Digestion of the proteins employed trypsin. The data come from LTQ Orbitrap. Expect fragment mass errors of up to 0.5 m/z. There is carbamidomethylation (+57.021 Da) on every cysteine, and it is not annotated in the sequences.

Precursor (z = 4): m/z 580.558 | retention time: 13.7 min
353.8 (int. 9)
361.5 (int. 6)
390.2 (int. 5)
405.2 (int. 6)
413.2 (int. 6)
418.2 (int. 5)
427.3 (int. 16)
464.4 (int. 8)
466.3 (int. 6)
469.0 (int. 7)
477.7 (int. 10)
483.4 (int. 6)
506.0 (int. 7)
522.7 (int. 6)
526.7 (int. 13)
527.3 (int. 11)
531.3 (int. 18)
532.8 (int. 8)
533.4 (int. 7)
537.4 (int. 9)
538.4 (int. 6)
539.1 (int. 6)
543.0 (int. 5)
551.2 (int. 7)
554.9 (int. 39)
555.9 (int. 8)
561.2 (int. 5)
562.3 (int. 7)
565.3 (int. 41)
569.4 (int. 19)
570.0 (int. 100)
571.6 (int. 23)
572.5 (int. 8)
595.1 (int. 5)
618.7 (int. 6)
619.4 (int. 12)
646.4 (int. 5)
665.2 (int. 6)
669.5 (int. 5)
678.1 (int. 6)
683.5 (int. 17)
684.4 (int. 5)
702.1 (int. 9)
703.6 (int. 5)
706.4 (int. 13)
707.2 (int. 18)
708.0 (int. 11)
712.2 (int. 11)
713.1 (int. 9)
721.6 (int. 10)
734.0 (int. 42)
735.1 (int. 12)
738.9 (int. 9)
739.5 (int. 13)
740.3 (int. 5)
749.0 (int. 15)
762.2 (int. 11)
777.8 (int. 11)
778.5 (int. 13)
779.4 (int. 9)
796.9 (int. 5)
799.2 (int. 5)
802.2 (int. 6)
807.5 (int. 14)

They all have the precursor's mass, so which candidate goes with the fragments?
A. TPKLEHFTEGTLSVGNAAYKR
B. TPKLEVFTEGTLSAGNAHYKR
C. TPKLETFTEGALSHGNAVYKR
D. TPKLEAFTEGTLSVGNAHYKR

Answer: A

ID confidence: near certain
Ion assignments: 353.8: b6++; 427.3: b7++; 466.3: y3; 477.7: b8++; 537.4: y4; 569.4: b5; 683.5: y13++; 706.4: b6; 721.6: b13++; 734.0: y14++; 807.5: y15++